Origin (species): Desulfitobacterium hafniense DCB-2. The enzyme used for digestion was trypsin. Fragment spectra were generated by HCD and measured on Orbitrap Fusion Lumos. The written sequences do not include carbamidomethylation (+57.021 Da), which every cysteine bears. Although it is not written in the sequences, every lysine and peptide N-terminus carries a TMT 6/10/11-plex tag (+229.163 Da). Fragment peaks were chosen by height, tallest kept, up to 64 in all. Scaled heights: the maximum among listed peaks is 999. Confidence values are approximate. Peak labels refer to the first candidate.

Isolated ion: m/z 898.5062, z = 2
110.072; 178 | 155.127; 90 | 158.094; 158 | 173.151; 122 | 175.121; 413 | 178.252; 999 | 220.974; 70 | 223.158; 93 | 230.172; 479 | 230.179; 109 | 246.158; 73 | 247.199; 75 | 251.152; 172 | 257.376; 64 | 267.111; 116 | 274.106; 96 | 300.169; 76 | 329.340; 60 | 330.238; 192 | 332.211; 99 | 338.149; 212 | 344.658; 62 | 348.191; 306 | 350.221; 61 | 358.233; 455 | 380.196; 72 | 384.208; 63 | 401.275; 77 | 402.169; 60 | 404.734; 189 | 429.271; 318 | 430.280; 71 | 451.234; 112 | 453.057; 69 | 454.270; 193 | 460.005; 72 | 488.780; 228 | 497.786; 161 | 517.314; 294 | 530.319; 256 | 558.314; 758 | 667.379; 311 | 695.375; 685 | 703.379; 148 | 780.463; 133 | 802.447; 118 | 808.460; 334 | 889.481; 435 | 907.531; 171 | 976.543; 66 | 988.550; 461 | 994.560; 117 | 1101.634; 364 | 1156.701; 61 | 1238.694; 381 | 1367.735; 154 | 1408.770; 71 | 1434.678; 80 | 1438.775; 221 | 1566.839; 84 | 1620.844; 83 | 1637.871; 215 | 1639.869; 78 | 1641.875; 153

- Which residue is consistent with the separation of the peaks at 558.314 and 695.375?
  The gap equals 137.061 and corresponds to histidine (H), which has a residue mass of 137.059.

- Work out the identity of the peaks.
  110.072 -> imm. H, 158.094 -> y1-17, 175.121 -> y1, 223.158 -> internal-HL-28, 230.172 -> cleaved tag, 246.158 -> y2, 251.152 -> internal-HL, 267.111 -> internal-EH, 274.106 -> internal-GES, 300.169 -> y3-17, 330.238 -> a1, 338.149 -> internal-AEH, 350.221 -> internal-HLV, 358.233 -> b1, 380.196 -> internal-EHL, 401.275 -> a2, 429.271 -> b2, 430.280 -> y4, 451.234 -> internal-AEHL, 488.780 -> b7-18^2, 497.786 -> b7^2, 517.314 -> y5, 530.319 -> a3, 558.314 -> b3, 667.379 -> a4, 695.375 -> b4, 703.379 -> y7, 780.463 -> a5, 802.447 -> y8, 808.460 -> b5, 889.481 -> y9, 907.531 -> b6, 976.543 -> b7-18, 988.550 -> y10, 994.560 -> b7, 1101.634 -> y11, 1238.694 -> y12, 1367.735 -> y13, 1438.775 -> y14

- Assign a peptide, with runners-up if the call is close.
  1. QAEHLVSVGESLAAR (very strong, 99%)

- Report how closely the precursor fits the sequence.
  +10.4 ppm, based on a calculated m/z of 898.4968.

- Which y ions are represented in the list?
  y1, y2, y4, y5, y7, y8, y9, y10, y11, y12, y13 and y14.

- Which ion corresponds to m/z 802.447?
  The signal at m/z 802.447 is annotated y8: the last 8 residues (VGESLAAR), charge 1+.

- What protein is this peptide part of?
  UPF0210 protein Dhaf_1127 (Dhaf_1127, B8FZW3), residues 55 to 69.